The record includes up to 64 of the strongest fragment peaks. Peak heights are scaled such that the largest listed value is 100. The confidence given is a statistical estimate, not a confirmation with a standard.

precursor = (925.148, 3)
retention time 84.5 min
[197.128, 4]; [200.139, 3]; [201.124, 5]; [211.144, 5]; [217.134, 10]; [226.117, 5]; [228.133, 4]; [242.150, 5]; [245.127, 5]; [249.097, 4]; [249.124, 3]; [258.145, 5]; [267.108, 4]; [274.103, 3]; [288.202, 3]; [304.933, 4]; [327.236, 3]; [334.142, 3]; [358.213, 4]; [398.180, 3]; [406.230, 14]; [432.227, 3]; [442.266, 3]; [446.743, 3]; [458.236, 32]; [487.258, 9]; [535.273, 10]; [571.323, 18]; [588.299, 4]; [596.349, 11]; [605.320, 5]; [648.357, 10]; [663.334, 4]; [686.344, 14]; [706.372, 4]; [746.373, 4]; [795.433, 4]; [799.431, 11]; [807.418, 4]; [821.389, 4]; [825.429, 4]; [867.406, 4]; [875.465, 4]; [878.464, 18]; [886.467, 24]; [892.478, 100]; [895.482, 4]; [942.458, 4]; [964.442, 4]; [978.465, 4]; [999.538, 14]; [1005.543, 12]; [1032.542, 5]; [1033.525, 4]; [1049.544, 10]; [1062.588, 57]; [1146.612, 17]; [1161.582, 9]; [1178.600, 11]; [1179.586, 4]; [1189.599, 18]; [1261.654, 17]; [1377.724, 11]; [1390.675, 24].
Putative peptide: KVVDYTTAK(+43.01)EFADSIGIPFLETSAK (0.90)
PTMs: carbamylation on K9
Molecular formula: C126H197N29O41
Calculated monoisotopic mass: 2772.4222 Da
Source protein: Uncharacterized protein (DPMN_097179, A0A9D4LA33)
Protein positions: 124-148
Measured neutral mass: 2772.422 Da
Order not shown by the fragments: K1-V3, D13-I15, T22-K25
Ion assignments: 406.230 is y4, 535.273 is y5, 648.357 is y6, 795.433 is y7, 892.478 is y8, 446.743 is y8++, 1005.543 is y9, 1062.588 is y10, 1377.724 is y13, 327.236 is b3, 442.266 is b4, 605.320 is b5, 706.372 is b6, 807.418 is b7, 878.464 is b8, 1049.544 is b9, 1178.600 is b10, 663.334 is b11++, 200.139 is y2-H2O, 201.124 is y2-NH3, 875.465 is y8-NH3, 211.144 is b2-NH3, 588.299 is b5-NH3, 1032.542 is b9-NH3, 1161.582 is b10-NH3, 217.134 is internal-PF-CO, 245.127 is internal-PF, 258.145 is internal-SIG, 274.103 is internal-ADS, 334.142 is internal-FAD, 358.213 is internal-IPF, 487.258 is internal-PFLE

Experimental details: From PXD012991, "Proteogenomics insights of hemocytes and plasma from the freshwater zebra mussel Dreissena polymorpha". Sample origin: Dreissena polymorpha. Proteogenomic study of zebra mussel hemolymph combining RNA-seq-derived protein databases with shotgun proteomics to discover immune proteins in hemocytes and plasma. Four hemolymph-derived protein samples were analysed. The digest was prepared with trypsin. Recorded on Q Exactive.